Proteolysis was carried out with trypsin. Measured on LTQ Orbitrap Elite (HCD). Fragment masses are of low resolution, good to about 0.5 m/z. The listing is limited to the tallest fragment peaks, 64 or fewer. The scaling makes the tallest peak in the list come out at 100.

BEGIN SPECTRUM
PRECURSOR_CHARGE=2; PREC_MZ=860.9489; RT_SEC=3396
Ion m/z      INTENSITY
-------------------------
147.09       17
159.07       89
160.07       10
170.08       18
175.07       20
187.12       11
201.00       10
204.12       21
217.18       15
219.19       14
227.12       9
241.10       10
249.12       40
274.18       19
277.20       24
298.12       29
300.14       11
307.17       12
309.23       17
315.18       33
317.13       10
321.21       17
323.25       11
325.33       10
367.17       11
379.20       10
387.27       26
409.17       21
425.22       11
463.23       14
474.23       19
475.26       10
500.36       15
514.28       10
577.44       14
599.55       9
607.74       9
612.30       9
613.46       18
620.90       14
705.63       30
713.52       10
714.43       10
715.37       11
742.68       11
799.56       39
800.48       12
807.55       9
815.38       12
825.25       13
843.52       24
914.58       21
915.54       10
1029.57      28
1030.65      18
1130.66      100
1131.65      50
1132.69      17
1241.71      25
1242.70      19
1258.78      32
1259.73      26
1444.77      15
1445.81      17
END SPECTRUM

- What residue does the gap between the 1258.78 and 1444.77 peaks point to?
  Here the gap is 185.99, a match for tryptophan (W) with its residue mass of 186.08.

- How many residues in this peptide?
  Residue count: 14.

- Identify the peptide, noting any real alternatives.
  1) YLWQTDDGEIIIVR (99%)

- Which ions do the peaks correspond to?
  m/z 159.07: immonium W
m/z 175.07: y1
m/z 249.12: a2
m/z 274.18: y2
m/z 277.20: b2
m/z 387.27: y3
m/z 463.23: b3
m/z 500.36: y4
m/z 613.46: y5
m/z 799.56: y7
m/z 800.48: y7 isotope
m/z 914.58: y8
m/z 915.54: y8 isotope
m/z 1029.57: y9
m/z 1030.65: y9 isotope
m/z 1130.66: y10
m/z 1131.65: y10 isotope
m/z 1241.71: y11-NH3
m/z 1242.70: y11-NH3 isotope
m/z 1258.78: y11
m/z 1259.73: y11 isotope
m/z 1444.77: y12

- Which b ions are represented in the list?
  b2 and b3.

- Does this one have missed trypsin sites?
  None were missed.

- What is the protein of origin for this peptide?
  cellulase (Ccel_1655, B8I2L3, Ruminiclostridium cellulolyticum), residues 373 to 386.